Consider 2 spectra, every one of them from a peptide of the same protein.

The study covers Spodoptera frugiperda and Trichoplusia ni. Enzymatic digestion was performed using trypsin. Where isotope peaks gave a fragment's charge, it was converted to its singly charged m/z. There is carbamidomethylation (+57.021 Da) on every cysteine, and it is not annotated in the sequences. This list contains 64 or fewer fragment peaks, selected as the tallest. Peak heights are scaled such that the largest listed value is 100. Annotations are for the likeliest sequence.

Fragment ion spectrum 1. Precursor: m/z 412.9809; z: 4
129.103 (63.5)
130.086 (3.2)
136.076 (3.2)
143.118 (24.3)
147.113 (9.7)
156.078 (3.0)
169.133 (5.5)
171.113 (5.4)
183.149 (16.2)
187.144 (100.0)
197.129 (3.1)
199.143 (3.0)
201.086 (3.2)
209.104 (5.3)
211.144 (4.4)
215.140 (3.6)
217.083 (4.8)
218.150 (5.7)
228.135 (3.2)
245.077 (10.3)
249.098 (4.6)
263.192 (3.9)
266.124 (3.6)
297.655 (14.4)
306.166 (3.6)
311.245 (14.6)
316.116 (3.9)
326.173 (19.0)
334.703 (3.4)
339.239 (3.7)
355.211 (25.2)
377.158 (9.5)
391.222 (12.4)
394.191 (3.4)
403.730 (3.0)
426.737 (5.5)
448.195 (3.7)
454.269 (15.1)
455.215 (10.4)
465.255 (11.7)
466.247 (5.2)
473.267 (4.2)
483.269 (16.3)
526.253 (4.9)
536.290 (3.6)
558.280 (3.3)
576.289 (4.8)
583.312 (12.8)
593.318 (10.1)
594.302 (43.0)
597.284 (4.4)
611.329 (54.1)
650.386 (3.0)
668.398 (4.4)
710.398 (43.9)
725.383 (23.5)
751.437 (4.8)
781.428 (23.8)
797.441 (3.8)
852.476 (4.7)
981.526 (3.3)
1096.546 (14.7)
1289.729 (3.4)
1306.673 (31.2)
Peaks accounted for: y1 (147.11), y2 (218.15), y3 (355.21), y4 (483.27), y5 (611.33), y5^2 (306.17), y6 (710.40), y7 (781.43), y7^2 (391.22), y8 (852.48), y8^2 (426.74), y9 (981.53), y10 (1096.55), y12 (1306.67), b2 (215.14), b6 (668.40), b6^2 (334.70), b7 (797.44), y1-H2O (129.10), y1-NH3 (130.09), y4-H2O (465.26), y4-NH3 (466.25), y5-NH3 (594.30), y5-NH3^2 (297.66), b2-H2O (197.13), b6-H2O (650.39), a2 (187.14), internal AV-CO (143.12), internal AV (171.11), internal PL-CO (183.15), internal EA (201.09), internal HA (209.10), internal PL (211.14), internal DE-CO (217.08), internal VQ (228.14), internal DE (245.08), internal QH (266.12), internal DEA (316.12), internal PLD (326.17), internal IKP (339.24), internal KPLD (454.27), internal PLDE (455.22), internal PLDEA (526.25)
Best hit: TIKPLDEAAVQQHAK 99%

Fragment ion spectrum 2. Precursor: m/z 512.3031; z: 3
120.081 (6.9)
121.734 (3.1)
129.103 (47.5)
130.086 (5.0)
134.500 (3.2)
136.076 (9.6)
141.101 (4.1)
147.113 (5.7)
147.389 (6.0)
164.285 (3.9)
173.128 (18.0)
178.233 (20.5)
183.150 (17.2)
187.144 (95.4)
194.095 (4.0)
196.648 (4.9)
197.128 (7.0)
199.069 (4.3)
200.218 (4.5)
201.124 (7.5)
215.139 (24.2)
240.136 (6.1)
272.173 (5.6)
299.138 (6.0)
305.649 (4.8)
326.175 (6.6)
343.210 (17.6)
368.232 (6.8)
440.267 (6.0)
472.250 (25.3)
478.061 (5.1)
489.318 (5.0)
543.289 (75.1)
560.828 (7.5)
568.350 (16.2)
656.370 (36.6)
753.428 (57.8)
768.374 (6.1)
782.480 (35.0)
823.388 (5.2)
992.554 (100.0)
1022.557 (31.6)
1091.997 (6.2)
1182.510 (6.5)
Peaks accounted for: y2 (272.17), y3 (343.21), y4 (472.25), y5 (543.29), y6 (656.37), y7 (753.43), y10 (992.55), y11^2 (560.83), b2 (215.14), b8 (782.48), b9^2 (440.27), b2-H2O (197.13), a2 (187.14), internal IS-CO (173.13), internal IS (201.12), internal PAA (240.14), internal KPAA (368.23)
Best hit: TISLKPAAPLAEAPR 99%

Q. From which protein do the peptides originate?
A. transketolase (LOC113499721, A0A7E5W6G7, Trichoplusia ni).

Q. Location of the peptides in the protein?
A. TISLKPAAPLAEAPR (281-295), TIKPLDEAAVQQHAK (536-550).

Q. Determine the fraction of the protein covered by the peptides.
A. 5% of the protein: 30 of 622 residues.